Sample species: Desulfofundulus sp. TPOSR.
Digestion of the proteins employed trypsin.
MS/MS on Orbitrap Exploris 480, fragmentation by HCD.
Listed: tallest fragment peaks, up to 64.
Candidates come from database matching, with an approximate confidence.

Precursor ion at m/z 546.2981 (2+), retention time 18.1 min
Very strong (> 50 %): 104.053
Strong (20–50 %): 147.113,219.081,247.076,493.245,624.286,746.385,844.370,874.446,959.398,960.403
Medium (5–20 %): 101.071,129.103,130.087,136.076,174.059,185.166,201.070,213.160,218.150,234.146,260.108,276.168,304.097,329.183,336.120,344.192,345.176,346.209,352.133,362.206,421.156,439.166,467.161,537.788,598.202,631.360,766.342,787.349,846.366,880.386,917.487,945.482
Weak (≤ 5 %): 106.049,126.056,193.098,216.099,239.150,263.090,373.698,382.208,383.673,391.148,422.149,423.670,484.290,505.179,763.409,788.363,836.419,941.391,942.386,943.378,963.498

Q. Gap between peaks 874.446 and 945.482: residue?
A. It works out to 71.036, which fits alanine (A) (residue mass 71.037).

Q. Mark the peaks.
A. 147.113 -> y1, 218.150 -> y2, 346.209 -> y3, 836.419 -> y7, 484.290 -> b4, 631.360 -> b5, 746.385 -> b6, 373.698 -> b6++, 874.446 -> b7, 945.482 -> b8, 129.103 -> y1-H2O, 130.087 -> y1-NH3, 329.183 -> y3-NH3, 239.150 -> b2-NH3, 917.487 -> a8, 537.788 -> p-NH3++, 101.071 -> immonium Q

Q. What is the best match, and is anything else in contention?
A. VRDLFDQAK
Probability correct: 0.99
Close rivals: n/a
Probably mixed in: MDGYMMQSK, 2+, precursor 545.72. Ions: 234.146 -> y2, 247.076 -> b2, 304.097 -> b3, 362.206 -> y3, 467.161 -> b4, 493.245 -> y4, 598.202 -> b5, 624.286 -> y5, 787.349 -> y6, 844.370 -> y7, 959.398 -> y8